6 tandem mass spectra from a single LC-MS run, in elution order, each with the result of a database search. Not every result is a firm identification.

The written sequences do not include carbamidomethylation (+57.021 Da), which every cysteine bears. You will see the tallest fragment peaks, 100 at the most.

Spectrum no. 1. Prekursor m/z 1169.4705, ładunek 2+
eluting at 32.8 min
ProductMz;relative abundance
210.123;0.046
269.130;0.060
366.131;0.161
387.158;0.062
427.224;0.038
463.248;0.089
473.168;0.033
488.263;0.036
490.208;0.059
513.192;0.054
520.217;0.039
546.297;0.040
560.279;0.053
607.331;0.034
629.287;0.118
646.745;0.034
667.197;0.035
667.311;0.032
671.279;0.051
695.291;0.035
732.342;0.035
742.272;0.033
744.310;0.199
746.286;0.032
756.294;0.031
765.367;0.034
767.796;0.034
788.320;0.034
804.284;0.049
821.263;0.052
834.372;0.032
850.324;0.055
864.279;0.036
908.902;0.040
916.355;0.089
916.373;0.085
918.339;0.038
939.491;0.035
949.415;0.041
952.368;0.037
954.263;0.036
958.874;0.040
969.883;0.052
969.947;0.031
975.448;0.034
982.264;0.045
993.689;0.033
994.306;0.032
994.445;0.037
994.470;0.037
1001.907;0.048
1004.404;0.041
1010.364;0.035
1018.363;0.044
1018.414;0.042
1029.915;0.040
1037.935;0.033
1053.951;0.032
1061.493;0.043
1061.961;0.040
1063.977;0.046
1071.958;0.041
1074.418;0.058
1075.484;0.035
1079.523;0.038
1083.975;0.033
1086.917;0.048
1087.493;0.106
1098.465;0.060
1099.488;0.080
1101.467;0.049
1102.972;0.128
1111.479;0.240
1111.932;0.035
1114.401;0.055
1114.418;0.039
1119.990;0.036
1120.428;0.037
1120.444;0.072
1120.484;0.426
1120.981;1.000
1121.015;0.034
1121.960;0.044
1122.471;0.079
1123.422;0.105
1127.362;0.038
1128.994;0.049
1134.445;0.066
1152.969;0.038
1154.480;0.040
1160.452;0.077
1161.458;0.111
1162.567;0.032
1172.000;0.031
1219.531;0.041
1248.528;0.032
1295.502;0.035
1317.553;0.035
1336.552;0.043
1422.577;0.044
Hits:
1. RDDIEDGDSMIS(ph)SATSDTGSAK [speculative]
2. RDDIEDGDSMISS(ph)ATSDTGSAK [speculative]
3. RDDIEDGDSMISSATS(ph)DTGSAK [speculative]
4. RDDIEDGDSMISSAT(ph)SDTGSAK [speculative]
Too few site-determining ions to place the modification firmly.
Matched peaks (best match): 463.248 -> y5 | 1422.577 -> y14 | 387.158 -> b3 +RDD | 629.287 -> b5 +IE | 744.310 -> b6 +D | 916.373 -> b8 +GD | 1134.445 -> b10 +SM | 1074.418 -> y11-NH3 | 1317.553 -> y13-H2O | 742.272 -> b13-H2O 2+ | 788.320 -> b15-H3PO4 2+ | 1120.484 -> precursor-H3PO4 2+ | 1160.452 -> precursor-H2O 2+ | 1120.981 -> precursor-H3PO4 2+ M+1

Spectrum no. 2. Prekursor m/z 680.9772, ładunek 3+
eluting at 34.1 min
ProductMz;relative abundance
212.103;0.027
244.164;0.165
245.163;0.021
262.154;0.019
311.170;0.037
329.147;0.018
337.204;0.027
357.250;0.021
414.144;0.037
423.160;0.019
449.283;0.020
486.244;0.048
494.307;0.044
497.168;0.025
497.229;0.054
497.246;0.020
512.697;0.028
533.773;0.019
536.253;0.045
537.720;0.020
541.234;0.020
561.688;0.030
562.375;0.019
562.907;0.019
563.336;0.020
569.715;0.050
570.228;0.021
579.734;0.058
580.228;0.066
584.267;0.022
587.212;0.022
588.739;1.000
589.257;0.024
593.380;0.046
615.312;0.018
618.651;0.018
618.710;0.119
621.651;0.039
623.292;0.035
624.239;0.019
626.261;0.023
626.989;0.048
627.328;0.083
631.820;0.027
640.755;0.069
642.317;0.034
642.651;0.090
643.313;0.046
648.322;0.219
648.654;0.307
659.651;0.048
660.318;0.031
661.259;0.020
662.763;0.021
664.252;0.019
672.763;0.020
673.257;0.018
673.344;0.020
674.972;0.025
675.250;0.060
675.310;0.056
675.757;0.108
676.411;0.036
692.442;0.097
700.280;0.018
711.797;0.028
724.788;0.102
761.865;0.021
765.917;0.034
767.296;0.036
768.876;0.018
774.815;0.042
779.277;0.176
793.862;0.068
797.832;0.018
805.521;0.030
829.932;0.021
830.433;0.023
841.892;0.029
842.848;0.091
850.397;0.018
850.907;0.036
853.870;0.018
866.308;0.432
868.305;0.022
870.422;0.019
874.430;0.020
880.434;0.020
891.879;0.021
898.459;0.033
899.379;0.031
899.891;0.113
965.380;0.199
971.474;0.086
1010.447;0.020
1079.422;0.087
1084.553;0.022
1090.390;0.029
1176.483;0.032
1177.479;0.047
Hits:
1. M(ox)HEFHS(ph)QENLVVHIPK [firm]
Matched peaks: 244.164 -> y2 +PK | 357.250 -> y3 +I | 494.307 -> y4 +H | 593.380 -> y5 +V | 692.442 -> y6 +V | 805.521 -> y7 +L | 414.144 -> b3 +M(ox)HE | 497.168 -> b7 2+ | 561.688 -> b8 2+ +E | 618.710 -> b9 2+ +N | 675.250 -> b10 2+ +L | 724.788 -> b11 2+ +V | 842.848 -> b13 2+ +VH | 899.379 -> b14 2+ +I | 829.932 -> y14-H3PO4 2+ | 870.422 -> y14-NH3 2+ | 898.459 -> y15-H3PO4 2+ | 767.296 -> b6-H3PO4 | 512.697 -> b8-H3PO4 2+ | 569.715 -> b9-H3PO4 2+ | 626.261 -> b10-H3PO4 2+ | 793.862 -> b13-H3PO4 2+ | 850.397 -> b14-H3PO4 2+ | 648.322 -> precursor-H3PO4 3+ | 659.651 -> precursor-CH4SO 3+ | 674.972 -> precursor-H2O 3+ | 675.310 -> precursor-NH3 3+ | 449.283 -> int LVVH | 648.654 -> precursor-H3PO4 3+ M+1 | 830.433 -> y14-H3PO4 2+ M+1

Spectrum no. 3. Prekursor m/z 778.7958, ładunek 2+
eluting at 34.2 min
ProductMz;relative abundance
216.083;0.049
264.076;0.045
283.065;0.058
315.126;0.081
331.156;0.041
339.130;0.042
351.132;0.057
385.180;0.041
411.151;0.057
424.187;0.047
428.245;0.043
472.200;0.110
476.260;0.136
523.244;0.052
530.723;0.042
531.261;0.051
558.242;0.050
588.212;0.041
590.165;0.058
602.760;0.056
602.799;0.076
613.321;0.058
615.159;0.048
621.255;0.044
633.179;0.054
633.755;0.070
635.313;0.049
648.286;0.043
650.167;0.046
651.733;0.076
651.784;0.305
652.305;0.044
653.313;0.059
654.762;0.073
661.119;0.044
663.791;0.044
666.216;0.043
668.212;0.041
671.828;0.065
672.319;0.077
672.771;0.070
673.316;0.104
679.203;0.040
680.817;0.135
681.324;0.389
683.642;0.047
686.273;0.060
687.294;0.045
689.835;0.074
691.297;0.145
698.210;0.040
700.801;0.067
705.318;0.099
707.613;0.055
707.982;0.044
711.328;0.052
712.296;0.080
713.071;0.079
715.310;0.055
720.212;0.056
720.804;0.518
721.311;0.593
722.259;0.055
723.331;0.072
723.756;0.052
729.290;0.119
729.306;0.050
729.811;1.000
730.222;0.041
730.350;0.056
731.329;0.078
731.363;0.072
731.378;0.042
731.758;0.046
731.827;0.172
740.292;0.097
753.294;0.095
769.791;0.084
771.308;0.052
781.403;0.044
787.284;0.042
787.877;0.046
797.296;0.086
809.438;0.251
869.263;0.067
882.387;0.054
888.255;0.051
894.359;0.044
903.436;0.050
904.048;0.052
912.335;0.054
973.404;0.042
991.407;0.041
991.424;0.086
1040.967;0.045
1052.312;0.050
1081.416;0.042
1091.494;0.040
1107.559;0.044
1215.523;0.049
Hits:
1. SS(ph)PDNS(ph)PVHGMLR [fair]
2. S(ph)SPDNS(ph)PVHGMLR [speculative]
Too few site-determining ions to place the modification firmly.
Matched peaks (best match): 476.260 -> y4 | 613.321 -> y5 +H | 809.438 -> y7 +PV | 651.784 -> y11 2+ | 602.799 -> y11-H3PO4 2+ | 729.811 -> precursor-H3PO4 2+ | 769.791 -> precursor-H2O 2+

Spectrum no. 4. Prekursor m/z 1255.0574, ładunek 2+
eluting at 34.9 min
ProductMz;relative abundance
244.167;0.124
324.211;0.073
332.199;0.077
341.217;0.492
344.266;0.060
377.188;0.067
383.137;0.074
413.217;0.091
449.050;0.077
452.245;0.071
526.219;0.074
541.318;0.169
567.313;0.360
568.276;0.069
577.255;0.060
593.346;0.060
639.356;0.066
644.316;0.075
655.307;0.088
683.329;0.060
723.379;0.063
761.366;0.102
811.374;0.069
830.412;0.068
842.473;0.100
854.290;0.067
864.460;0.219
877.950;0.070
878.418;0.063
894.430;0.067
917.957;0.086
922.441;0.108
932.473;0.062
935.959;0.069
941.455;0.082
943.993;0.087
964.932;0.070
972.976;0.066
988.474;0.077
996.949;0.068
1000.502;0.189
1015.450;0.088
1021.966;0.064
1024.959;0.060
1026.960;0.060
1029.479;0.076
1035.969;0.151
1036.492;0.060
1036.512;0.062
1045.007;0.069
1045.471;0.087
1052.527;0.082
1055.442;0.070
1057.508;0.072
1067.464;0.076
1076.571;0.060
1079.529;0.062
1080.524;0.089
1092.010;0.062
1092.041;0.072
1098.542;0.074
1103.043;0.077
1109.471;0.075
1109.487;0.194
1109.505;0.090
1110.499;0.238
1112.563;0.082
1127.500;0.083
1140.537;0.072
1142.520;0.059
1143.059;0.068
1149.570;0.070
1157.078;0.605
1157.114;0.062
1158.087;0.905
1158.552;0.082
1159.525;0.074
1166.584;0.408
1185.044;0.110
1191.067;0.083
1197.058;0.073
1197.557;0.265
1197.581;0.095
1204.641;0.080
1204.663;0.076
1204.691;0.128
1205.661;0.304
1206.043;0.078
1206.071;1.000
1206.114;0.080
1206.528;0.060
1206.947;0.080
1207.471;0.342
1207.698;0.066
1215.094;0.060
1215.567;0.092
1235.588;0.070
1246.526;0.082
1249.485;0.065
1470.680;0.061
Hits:
1. AASS(ph)DQLRDNS(ph)PPPAFKPEPPK [tentative]
2. AAS(ph)SDQLRDNS(ph)PPPAFKPEPPK [speculative]
3. AAS(ph)S(ph)DQLRDNSPPPAFKPEPPK [speculative]
Too few site-determining ions to place the modification firmly.
Matched peaks (best match): 244.167 -> y2 +PK | 341.217 -> y3 +P | 567.313 -> y5 +PE | 842.473 -> y7 +FK | 1204.663 -> y11 | 452.245 -> y4-H2O | 655.307 -> b7-H3PO4 | 1207.471 -> b11-H3PO4 | 1035.969 -> b19-H3PO4 2+ | 1206.071 -> precursor-H3PO4 2+ | 413.217 -> int PPAF

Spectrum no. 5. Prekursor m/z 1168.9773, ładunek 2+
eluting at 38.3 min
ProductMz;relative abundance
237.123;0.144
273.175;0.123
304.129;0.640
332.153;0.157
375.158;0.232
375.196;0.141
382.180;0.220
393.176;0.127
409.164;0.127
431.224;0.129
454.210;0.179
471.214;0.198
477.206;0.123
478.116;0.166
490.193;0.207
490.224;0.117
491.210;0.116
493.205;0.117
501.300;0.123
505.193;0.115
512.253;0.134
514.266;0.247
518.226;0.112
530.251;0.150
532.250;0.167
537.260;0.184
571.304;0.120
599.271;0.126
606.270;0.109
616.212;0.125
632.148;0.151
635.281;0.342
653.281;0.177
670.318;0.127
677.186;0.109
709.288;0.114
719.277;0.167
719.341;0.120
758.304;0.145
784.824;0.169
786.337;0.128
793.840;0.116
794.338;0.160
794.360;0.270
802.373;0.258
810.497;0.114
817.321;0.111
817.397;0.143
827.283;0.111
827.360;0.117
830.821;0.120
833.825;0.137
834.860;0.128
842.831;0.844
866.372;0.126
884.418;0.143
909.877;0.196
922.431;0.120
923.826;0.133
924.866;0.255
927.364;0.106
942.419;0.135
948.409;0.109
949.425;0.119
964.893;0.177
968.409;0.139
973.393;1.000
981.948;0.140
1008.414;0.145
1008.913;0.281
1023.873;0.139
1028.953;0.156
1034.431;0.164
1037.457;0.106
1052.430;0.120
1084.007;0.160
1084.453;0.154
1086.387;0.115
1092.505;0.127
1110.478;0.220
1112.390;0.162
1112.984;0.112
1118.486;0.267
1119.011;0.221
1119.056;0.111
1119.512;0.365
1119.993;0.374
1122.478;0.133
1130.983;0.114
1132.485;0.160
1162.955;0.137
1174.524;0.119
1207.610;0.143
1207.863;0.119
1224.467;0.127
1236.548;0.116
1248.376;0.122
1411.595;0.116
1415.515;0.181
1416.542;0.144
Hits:
1. SFSAPYPTAGGSAGPEACSS(ph)AER [tentative]
2. SFSAPYPTAGGSAGPEACS(ph)SAER [speculative]
3. SFSAPYPTAGGS(ph)AGPEACSSAER [speculative]
Too few site-determining ions to place the modification firmly.
Matched peaks (best match): 375.196 -> y3 +AER | 1086.387 -> y9 | 1415.515 -> y14 | 842.831 -> y17 2+ +PTA | 1008.414 -> y20 2+ +APY | 393.176 -> b4 | 490.224 -> b5 +P | 653.281 -> b6 +Y | 922.431 -> b9 +PTA | 793.840 -> y17-H3PO4 2+ | 833.825 -> y17-H2O 2+ | 304.129 -> b3-H2O | 635.281 -> b6-H2O | 1119.993 -> precursor-H3PO4 2+ | 471.214 -> int PTAGGS | 794.338 -> y17-H3PO4 2+ M+1 | 1008.913 -> y20 2+ M+1

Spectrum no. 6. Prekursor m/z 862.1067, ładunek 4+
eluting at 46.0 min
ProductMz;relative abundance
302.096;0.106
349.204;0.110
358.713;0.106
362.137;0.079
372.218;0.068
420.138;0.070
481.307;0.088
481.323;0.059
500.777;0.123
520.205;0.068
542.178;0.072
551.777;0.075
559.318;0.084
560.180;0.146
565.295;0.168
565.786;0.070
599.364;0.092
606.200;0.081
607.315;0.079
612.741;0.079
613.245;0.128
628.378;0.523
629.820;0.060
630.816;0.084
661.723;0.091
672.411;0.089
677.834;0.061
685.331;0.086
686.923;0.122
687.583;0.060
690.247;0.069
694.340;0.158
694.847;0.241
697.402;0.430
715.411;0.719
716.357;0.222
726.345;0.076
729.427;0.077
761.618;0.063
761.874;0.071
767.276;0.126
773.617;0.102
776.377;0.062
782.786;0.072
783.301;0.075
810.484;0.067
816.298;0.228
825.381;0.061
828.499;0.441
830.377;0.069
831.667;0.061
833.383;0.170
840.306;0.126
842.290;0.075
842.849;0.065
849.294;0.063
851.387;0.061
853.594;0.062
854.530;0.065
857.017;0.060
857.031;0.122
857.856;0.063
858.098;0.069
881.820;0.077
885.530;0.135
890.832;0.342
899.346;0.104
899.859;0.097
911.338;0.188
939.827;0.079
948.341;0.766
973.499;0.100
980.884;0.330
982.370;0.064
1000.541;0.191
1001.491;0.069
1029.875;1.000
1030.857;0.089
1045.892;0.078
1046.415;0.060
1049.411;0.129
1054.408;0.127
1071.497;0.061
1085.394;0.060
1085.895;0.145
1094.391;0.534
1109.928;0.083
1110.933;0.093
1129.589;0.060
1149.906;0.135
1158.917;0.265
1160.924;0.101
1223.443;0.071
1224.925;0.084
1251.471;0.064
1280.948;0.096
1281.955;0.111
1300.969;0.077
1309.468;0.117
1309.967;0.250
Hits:
1. GVKPVFSIGDEEEYDTDEIDSSSMS(ph)DDDRK [speculative]
2. GVKPVFSIGDEEEYDTDEIDS(ph)SSMSDDDRK [speculative]
3. GVKPVFSIGDEEEYDTDEIDSS(ph)SMSDDDRK [speculative]
4. GVKPVFSIGDEEEYDTDEIDSSS(ph)MSDDDRK [speculative]
Too few site-determining ions to place the modification firmly.
Matched peaks (best match): 661.723 -> y11 2+ | 782.786 -> y13 2+ +EI | 840.306 -> y14 2+ +D | 890.832 -> y15 2+ +T | 948.341 -> y16 2+ +D | 1029.875 -> y17 2+ +Y | 686.923 -> y17 3+ | 1094.391 -> y18 2+ +E | 1158.917 -> y19 2+ +E | 1223.443 -> y20 2+ +E | 1280.948 -> y21 2+ +D | 1309.468 -> y22 2+ +G | 1054.408 -> y27 3+ | 481.307 -> b5 | 628.378 -> b6 +F | 715.411 -> b7 +S | 828.499 -> b8 +I | 885.530 -> b9 +G | 1000.541 -> b10 +D | 500.777 -> b10 2+ | 1129.589 -> b11 +E | 565.295 -> b11 2+ | 629.820 -> b12 2+ +E | 694.340 -> b13 2+ +E | 833.383 -> b15 2+ +YD | 612.741 -> y11-H3PO4 2+ | 881.820 -> y15-H2O 2+ | 899.346 -> y16-H3PO4 2+ | 939.827 -> y16-NH3 2+ | 980.884 -> y17-H3PO4 2+ | 1085.394 -> y18-H2O 2+ | 1085.895 -> y18-NH3 2+ | 1109.928 -> y19-H3PO4 2+ | 1149.906 -> y19-H2O 2+ | 1300.969 -> y22-NH3 2+ | 697.402 -> b7-H2O | 349.204 -> b7-H2O 2+ | 810.484 -> b8-H2O | 685.331 -> b13-H2O 2+ | 857.856 -> precursor-NH3 4+ | 302.096 -> int GDE | 694.847 -> b13 2+ M+1 | 1309.967 -> y22 2+ M+1

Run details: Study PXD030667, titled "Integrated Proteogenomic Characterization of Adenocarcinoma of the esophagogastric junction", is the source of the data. Biological source: Homo sapiens. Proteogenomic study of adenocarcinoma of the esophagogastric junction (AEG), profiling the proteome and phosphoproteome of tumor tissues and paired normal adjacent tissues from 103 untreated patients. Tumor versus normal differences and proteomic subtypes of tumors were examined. The enzyme used for digestion was trypsin. For these measurements the instrument was autoflex.